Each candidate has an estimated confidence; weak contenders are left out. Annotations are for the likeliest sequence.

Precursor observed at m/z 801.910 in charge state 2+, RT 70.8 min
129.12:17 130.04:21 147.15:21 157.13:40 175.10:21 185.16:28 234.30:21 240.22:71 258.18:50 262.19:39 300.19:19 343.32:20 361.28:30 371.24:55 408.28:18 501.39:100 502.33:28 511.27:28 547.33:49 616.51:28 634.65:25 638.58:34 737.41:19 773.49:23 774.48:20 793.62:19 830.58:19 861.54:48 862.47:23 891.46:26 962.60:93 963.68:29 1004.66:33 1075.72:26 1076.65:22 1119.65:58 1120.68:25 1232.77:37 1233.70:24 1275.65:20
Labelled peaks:
| m/z | ion |
|---|---|
| 147.15 | y1 +K |
| 262.19 | y2 +D |
| 361.28 | y3 +V |
| 547.33 | y4 +W |
| 774.48 | y6 +NI |
| 861.54 | y7 +S |
| 962.60 | y8 +T |
| 1075.72 | y9 +L |
| 185.16 | b2 +AL |
| 300.19 | b3 +D |
| 129.12 | y1-18 |
| 343.32 | y3-18 |
| 511.27 | b5-17 |
| 157.13 | a2 |
| 862.47 | y7 M+1 |
| 963.68 | y8 M+1 |
| 1076.65 | y9 M+1 |
Match: ALDNNLTSNIWVDK - firm
Calculated mass: 1601.8049 Da
Source protein: Elongation factor Tu, apicoplast (tufA, Q9TMM9)
Protein positions: 177-190
Order not fixed by the main ion series: A1-L2, N9-I10

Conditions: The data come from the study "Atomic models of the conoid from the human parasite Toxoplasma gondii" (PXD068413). Sample: Toxoplasma gondii. Cryo-EM structures of the Toxoplasma gondii conoid complexes were determined and conoid proteins identified. Proteomics of isolated conoid preparations (gel-separated, pooled sections) supported protein identification; a single run is deposited. The proteins were cleaved with trypsin. These spectra were measured on Orbitrap Eclipse. Fragment tolerance: 0.5 m/z.